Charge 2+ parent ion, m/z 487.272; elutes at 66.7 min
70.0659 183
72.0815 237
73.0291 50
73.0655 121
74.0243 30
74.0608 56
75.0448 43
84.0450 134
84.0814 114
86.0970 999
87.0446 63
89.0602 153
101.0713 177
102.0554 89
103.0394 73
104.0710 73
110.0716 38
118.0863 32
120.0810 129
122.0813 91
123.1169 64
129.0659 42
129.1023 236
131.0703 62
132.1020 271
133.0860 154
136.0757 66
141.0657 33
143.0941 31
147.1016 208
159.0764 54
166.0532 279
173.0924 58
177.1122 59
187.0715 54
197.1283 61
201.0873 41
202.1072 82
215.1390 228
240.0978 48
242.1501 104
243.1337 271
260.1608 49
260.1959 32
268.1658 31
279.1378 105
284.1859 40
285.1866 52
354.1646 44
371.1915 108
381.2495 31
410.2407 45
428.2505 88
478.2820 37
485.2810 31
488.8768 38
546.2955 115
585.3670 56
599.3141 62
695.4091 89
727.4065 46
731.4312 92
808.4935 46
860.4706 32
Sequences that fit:
1. GEKLPGLLM[Oxidation], probability 98%
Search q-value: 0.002 | Observed mass: 972.529 Da
Ion assignments: 166.0532 y1 +M[Oxidation], 279.1378 y2 +L, 546.2955 y5 +PGL, 187.0715 b2 +GE, 428.2505 b4 +KL, 695.4091 b7 +PGL, 808.4935 b8 +L, 215.1390 y2-CH4SO, 410.2407 b4-H2O, 159.0764 a2, 268.1658 internal-LPG, 381.2495 internal-LPGL, 70.0659 imm. P, 84.0450 imm. E-H2O, 84.0814 imm. K-NH3, 86.0970 imm. L/I, 102.0554 imm. E

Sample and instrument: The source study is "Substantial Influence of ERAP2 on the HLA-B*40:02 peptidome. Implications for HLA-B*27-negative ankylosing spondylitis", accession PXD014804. The sample derives from Homo sapiens. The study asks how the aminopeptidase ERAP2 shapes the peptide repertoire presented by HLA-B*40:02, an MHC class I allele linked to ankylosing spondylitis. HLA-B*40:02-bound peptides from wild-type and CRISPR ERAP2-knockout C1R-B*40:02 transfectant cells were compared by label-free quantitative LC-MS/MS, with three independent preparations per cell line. Sample conditions: strain: HMy2.C1R transfected with HLA-B*40:02; material: B lymphoblastoid cells; extract: HLA class I-bound peptides (W6/32 immunoaffinity, acid elution). Take into account that no protease digestion was applied to these peptides. For these measurements the instrument was Q Exactive and fragmentation was done by HCD.